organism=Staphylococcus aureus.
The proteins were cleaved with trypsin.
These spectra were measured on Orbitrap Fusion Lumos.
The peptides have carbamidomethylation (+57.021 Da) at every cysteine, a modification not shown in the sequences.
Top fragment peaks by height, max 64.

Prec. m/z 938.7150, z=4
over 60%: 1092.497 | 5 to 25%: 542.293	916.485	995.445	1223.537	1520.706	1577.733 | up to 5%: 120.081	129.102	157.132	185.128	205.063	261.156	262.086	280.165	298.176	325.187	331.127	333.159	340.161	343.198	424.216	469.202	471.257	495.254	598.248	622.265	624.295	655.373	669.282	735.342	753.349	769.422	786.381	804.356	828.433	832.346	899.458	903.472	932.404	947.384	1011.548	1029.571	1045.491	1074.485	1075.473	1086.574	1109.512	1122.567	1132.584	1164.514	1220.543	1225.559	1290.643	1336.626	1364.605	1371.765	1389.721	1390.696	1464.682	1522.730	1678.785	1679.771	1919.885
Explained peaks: Imm-F = 120.081, y(1)-H2O = 129.102, a(2) = 157.132, b(2) = 185.128, internal-GM(+15.99) = 205.063, y(2) = 261.156, internal-GM(+15.99)G = 262.086, internal-PSL-H2O = 280.165, internal-PSL = 298.176, internal-SGGE = 331.127, internal-PGGQ = 340.161, internal-GALT = 343.198, y(3) = 424.216, internal-PGGQE = 469.202, b(5) = 471.257, y(4) = 495.254, b(6) = 542.293, internal-PGGQEE = 598.248, y(5) = 624.295, b(7) = 655.373, y(6)-H2O = 735.342, y(6) = 753.349, b(8) = 769.422, b(9)-NH3 = 899.458, b(9) = 916.485, y(9) = 995.445, b(10)-H2O = 1011.548, b(10) = 1029.571, y(10)-H2O = 1074.485, y(10)-NH3 = 1075.473, b(11) = 1086.574, y(10) = 1092.497, y(11) = 1223.537, b(13) = 1290.643, y(12) = 1336.626, b(14) = 1389.721, y(14) = 1520.706, y(15) = 1577.733, y(16) = 1678.785, y(19) = 1919.885
Best match: ALAQSAINFIGM(+15.99)GVSGGEIGALTGPSLMPGGQEEAYNK, 95%
Chemical formula: C162H259N43O55S2
Precursor error: +2.0 ppm
Cleavages seen: 23 of 37
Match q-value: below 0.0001
Protein match: 6-phosphogluconate dehydrogenase, decarboxylating (gnd, Q931R3)
Taxon: Staphylococcus aureus
Measured neutral mass: 3750.831 Da